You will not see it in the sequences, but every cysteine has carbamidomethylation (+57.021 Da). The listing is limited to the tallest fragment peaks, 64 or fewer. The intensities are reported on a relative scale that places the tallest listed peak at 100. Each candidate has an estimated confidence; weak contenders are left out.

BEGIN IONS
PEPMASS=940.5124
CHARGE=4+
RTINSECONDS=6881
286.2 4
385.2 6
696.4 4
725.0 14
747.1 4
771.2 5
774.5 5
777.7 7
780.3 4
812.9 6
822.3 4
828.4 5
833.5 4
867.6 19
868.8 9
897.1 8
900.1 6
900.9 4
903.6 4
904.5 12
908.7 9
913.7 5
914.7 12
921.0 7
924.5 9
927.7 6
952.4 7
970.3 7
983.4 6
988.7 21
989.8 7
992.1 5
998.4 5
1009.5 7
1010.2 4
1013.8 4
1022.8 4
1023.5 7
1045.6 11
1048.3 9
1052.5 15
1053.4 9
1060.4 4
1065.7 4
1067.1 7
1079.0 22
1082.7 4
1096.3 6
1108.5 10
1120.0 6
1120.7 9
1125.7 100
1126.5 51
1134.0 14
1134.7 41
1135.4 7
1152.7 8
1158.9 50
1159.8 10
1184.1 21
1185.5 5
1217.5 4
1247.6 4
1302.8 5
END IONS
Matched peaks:
mz,ion
904.5,y7
725.0,y13(2+)
867.6,y15(2+)
924.5,y16(2+)
988.7,y17(2+)
1052.5,y18(2+)
1134.0,y19(2+)
1184.1,y20(2+)
1125.7,y28(3+)
1158.9,y29(3+)
286.2,b2
385.2,b3
747.1,b12(2+)
1013.8,b16(2+)
983.4,b8-18
Top candidate: VWVPMKPYYTQVYQEIWVGVGLMSLIVYKIR (0.90)
Mods: none | Formula: C182H276N40O42S2 | Precursor mass error: +1.9 ppm | Matched intensity: 43% | Backbone bonds with an ion: 10 of 30 | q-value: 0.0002 | Measured neutral mass: 3758.020 Da

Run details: Proteins were proteolysed with trypsin. Fragmented by CID. Fragment masses are of low resolution, good to about 0.5 m/z.